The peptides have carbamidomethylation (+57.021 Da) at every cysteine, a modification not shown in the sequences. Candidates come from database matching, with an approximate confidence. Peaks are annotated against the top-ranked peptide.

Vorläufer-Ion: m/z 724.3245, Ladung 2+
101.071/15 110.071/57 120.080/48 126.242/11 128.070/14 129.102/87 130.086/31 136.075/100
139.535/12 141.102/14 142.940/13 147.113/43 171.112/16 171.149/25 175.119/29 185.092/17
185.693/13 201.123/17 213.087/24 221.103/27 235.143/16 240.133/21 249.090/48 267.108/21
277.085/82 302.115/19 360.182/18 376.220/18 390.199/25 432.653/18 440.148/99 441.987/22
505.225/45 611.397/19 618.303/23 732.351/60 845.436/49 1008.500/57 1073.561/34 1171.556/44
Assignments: [(147.11, "y1 +K"), (390.20, "y3 +NE"), (505.23, "y4 +D"), (618.30, "y5 +I"), (732.35, "y6 +N"), (845.44, "y7 +I"), (1008.50, "y8 +Y"), (1171.56, "y9 +Y"), (277.09, "b2 +M[Oxidation]E"), (440.15, "b3 +Y"), (129.10, "y1-H2O"), (130.09, "y1-NH3"), (213.09, "b2-CH4SO"), (249.09, "a2"), (136.08, "Imm-Y")]
ID: M[Oxidation]EYYINIDNEK
Confidence: secure, 99%
Theoretical neutral mass: 1446.6337 Da
Mass error: +0.5 ppm
Share of listed intensity explained: 61%
Observed mass: 1446.634 Da

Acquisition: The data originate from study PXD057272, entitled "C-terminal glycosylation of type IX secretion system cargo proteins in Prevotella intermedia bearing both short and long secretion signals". organism=Prevotella intermedia ATCC 25611 = DSM 20706. Recorded for this sample: strain: ATCC 25611; medium: brain-heart infusion and tryptic soy broth with hemin, vitamin K and cysteine; time: 24 h growth. The digestion used trypsin. What were the spectra measured on? Orbitrap Fusion Lumos.